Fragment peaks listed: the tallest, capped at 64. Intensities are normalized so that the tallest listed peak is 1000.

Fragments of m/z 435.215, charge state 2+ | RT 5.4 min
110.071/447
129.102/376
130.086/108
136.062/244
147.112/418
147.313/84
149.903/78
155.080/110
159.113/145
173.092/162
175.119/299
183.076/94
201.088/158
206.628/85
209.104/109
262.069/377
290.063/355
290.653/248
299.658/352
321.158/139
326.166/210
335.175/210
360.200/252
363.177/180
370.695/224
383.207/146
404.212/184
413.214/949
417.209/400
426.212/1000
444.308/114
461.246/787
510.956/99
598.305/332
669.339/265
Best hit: EAAHTGQR
Estimated confidence: secure
Molecular formula: C34H56N14O13
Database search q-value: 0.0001
Species: Akkermansia muciniphila
Precursor neutral mass: 868.415 Da
Stretches of unproven order: G6-Q7
Identified fragments: 110.071 (H immonium) | 173.092 (a2) | 175.119 (y1) | 183.076 (b2-H2O) | 201.088 (b2) | 209.104 (int AH) | 290.653 (y5-H2O++) | 299.658 (y5++) | 326.166 (y6-H2O++) | 335.175 (y6++) | 360.200 (y3) | 370.695 (y7++) | 426.212 (parent-H2O++) | 461.246 (y4) | 598.305 (y5) | 669.339 (y6)

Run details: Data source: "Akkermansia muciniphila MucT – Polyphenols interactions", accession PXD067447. The sample under study is from Akkermansia muciniphila ATCC BAA-835. Recorded for this sample: strain: MucT (ATCC BAA-835); material: cells; medium: basal medium; treatment: vehicle control; time: 12 h. The enzyme used for digestion was trypsin. MS instrument: Orbitrap Exploris 480 | fragmentation: HCD.